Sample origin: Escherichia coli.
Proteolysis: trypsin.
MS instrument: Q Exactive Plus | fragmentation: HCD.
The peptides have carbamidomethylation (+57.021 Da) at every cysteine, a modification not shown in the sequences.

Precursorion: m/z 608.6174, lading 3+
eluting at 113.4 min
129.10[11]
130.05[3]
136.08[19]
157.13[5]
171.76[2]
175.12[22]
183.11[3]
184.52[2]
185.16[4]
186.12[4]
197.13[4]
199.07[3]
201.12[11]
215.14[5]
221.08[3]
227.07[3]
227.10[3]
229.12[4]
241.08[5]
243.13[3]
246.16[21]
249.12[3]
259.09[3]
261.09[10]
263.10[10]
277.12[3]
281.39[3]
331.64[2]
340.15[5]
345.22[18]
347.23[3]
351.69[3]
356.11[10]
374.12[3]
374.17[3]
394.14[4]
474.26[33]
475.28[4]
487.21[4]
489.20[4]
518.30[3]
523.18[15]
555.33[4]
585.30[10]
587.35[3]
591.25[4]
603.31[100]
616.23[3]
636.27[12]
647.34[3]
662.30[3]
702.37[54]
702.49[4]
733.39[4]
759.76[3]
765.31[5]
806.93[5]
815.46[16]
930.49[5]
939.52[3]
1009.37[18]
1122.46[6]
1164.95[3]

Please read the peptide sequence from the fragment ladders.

Precursor record: m/z 608.6174 | charge 3+ | neutral mass 1822.830 Da.

For the y series, read from the C-terminus and start from water plus a proton (19.018):
y1 175.12: +156.10 = R
y2 246.16: +71.04 = A
y3 345.22: +99.06 = V
y4 474.26: +129.04 = E
y5 603.31: +129.05 = E
y6 702.37: +99.06 = V
y7 815.46: +113.09 = L/I
y8 930.49: +115.03 = D
Subtract the last y ion from the whole peptide (MH+): 893.35 = a stretch of undetermined residues

Take a proton (1.007) as the start and read the b series from the N-terminus:
b2 263.10: +262.09 = a gap (could be D + F, or M + M, in either order)
b3 394.14: +131.04 = M
b4 523.18: +129.04 = E
b5 636.27: +113.09 = L/I
b6 765.31: +129.04 = E
b8 1009.37: +244.06 = a gap (could be D + E, in either order)
b9 1122.46: +113.09 = L/I

Given the precursor mass, the b ion at 765.31 and the y ion at 930.49 break bonds that are 129.04 apart: E

Together the steps give [gap 262.09]MELEEDLVEEVAR, with each open stretch written as its mass. L is written for L/I.

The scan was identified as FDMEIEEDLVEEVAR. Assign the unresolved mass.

FD accounts for the 262.09 gap (calc. 262.095).
The whole peptide comes to 1822.829 Da, against 1822.830 measured.

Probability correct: 0.99
Explained peaks:
- 175.12: y1
- 201.12: internal DL-CO
- 215.14: internal EI-CO
- 229.12: internal DL
- 241.08: internal EE-H2O
- 243.13: internal EI
- 246.16: y2
- 259.09: internal EE
- 261.09: internal ME
- 263.10: b2
- 345.22: y3
- 351.69: y6^2
- 374.17: internal MEI
- 394.14: b3
- 474.26: y4
- 489.20: internal DMEI
- 523.18: b4
- 585.30: y5-H2O
- 603.31: y5
- 636.27: b5
- 702.37: y6
- 765.31: b6
- 815.46: y7
- 930.49: y8
- 1009.37: b8
- 1122.46: b9